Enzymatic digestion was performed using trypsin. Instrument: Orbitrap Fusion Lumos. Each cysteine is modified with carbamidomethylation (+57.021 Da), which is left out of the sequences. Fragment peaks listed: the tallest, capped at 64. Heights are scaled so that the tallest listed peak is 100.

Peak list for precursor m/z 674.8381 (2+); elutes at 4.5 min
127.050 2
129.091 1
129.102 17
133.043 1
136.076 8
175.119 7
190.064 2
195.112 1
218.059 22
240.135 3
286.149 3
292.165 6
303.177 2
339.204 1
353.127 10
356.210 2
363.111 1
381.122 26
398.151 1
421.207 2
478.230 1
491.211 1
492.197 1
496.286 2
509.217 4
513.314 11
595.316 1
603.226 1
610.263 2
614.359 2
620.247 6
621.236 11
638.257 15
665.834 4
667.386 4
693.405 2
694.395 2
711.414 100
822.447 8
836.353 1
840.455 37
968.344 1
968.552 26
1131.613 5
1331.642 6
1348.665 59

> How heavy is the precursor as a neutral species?
Subtract 1.00728 from the m/z and multiply the result by 2: 1347.662 Da.

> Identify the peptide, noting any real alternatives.
CGYKEPTPIQR
Confidence: 0.99

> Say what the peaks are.
133.043 a1 | 136.076 Imm-Y | 175.119 y1 | 190.064 a2 | 218.059 b2 | 286.149 y2-NH3 | 292.165 YK internal | 303.177 y2 | 339.204 PIQ internal | 353.127 a3 | 356.210 y6 2+ | 363.111 b3-H2O | 381.122 b3 | 421.207 YKE internal | 478.230 GYKE internal | 491.211 b4-H2O | 496.286 y4-NH3 | 509.217 b4 | 513.314 y4 | 610.263 a5 | 614.359 y5 | 620.247 b5-H2O | 621.236 b5-NH3 | 638.257 b5 | 665.834 parent-H2O 2+ | 693.405 y6-H2O | 711.414 y6 | 822.447 y7-H2O | 836.353 b7 | 840.455 y7 | 968.552 y8 | 1131.613 y9 | 1348.665 parent

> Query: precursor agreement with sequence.
Calculated m/z 674.8375 implies an error of +0.8 ppm.

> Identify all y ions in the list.
y1, y2, y4, y5, y6, y7, y8 and y9.

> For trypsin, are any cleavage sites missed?
1 (after K4).

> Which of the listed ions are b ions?
b2, b3, b4, b5 and b7.